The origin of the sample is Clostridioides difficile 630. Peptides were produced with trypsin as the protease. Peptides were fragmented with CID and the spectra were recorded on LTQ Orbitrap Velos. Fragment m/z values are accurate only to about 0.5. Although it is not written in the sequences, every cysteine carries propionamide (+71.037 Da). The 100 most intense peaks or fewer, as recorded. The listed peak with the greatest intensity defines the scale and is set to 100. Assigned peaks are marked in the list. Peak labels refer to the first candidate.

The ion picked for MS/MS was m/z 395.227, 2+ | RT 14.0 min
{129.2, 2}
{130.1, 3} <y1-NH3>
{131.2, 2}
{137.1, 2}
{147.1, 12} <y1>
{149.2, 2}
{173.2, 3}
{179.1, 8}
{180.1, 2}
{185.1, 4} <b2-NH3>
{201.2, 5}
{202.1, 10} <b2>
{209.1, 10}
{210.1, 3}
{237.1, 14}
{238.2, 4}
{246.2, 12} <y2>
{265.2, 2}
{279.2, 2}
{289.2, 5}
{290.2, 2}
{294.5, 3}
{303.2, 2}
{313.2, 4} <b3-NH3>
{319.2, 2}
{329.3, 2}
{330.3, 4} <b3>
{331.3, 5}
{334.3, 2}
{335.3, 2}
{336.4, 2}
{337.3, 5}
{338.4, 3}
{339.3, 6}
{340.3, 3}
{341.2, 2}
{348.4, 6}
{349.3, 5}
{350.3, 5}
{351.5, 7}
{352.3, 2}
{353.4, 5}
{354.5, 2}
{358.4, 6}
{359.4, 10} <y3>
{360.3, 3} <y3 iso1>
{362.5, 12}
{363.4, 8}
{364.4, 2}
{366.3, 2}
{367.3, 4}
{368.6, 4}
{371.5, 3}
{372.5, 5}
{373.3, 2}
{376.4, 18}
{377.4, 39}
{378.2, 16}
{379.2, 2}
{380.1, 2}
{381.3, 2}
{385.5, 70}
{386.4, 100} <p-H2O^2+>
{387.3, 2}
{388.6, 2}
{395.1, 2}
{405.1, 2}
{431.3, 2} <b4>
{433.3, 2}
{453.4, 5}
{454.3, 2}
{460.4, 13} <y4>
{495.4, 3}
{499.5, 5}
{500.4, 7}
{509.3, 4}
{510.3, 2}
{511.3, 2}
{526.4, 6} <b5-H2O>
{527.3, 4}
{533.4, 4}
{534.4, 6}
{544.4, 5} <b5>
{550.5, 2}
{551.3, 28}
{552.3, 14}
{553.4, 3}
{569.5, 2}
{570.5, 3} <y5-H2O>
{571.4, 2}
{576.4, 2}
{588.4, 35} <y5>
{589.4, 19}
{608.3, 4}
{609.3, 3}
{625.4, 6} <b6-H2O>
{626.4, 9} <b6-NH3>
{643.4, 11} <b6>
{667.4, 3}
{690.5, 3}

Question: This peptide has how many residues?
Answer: Peptide length = 7 residues.

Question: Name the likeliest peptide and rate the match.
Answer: SNQTIVK - 99%

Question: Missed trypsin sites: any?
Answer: Zero.

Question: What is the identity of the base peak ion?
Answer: The ion at m/z 386.4 is p-H2O^2+, corresponding to the whole peptide after loss of water.

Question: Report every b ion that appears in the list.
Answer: b2, b3, b4, b5 and b6.

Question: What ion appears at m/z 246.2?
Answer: The annotation at m/z 246.2 is y2, which stands for the last 2 residues (VK), charge 1+.